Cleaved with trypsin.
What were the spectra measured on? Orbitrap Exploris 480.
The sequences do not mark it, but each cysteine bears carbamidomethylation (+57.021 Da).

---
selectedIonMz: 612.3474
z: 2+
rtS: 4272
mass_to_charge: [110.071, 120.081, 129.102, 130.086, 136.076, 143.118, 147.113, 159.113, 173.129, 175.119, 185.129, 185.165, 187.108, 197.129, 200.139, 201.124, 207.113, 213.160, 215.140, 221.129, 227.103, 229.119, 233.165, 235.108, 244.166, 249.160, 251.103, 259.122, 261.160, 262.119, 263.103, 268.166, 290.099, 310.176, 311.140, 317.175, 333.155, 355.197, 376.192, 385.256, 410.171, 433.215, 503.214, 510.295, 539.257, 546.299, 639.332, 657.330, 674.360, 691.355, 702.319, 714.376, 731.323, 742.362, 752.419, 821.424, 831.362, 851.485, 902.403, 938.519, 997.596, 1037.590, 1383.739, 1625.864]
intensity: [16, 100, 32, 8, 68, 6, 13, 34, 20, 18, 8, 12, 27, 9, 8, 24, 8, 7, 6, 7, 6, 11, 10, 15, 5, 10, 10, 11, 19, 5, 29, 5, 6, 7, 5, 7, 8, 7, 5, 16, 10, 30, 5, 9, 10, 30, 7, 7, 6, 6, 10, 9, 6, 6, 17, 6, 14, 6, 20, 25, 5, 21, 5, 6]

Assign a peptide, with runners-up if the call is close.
{"SVVSVLESIYK": 0.99}

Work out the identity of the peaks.
y1 (147.113) | y2 (310.176) | y4 (510.295) | y5 (639.332) | y6 (752.419) | y7 (851.485) | y8 (938.519) | y9 (1037.590) | b2 (187.108) | y1-H2O (129.102) | y1-NH3 (130.086) | b3-H2O (268.166) | b4-H2O (355.197) | a2 (159.113) | Imm-Y (136.076)

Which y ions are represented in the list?
y1, y2, y4, y5, y6, y7, y8 and y9.

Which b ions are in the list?
b2.